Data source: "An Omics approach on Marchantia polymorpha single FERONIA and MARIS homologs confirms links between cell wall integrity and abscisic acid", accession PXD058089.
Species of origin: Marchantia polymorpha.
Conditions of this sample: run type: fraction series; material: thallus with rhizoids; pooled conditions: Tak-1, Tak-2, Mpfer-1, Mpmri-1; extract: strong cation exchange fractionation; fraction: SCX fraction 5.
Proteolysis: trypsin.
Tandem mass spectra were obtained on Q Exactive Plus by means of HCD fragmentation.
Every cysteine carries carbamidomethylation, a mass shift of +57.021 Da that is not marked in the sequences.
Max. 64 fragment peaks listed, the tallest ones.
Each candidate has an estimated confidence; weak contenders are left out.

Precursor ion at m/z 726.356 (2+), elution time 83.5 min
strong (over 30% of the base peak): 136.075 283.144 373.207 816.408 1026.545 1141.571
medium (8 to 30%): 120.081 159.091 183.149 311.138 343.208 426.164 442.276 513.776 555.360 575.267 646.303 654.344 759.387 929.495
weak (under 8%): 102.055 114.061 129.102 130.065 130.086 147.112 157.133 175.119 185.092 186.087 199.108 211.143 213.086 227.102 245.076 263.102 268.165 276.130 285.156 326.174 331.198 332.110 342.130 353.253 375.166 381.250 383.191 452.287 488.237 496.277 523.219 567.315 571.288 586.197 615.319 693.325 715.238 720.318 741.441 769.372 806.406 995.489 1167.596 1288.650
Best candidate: YFDPLGLASDPEK
P(correct): 99%
Alternatives: -
PTMs: none | Calculated mass: 1450.6980 Da | Taxon: Marchantia polymorpha | Order not fixed by the main ion series: P11-E12
Labelled peaks: 102.06 Imm-E; 120.08 Imm-F; 129.10 y1-H2O; 130.09 y1-NH3; 136.08 Imm-Y; 147.11 y1; 183.15 int(PL-CO); 185.09 int(DP-CO); 199.11 int(PE-CO); 211.14 int(PL); 213.09 int(DP); 227.10 int(PE); 263.10 int(FD); 268.17 int(PLG); 283.14 a2; 311.14 b2; 342.13 int(DPE); 373.21 y3; 381.25 int(PLGL); 383.19 int(DPLG); 426.16 b3; 452.29 int(PLGLA); 488.24 y4; 513.78 y10^2; 523.22 b4; 571.29 y11^2; 575.27 y5; 646.30 y6; 693.33 b6; 759.39 y7; 806.41 b7; 816.41 y8; 929.50 y9; 1026.55 y10; 1141.57 y11; 1288.65 y12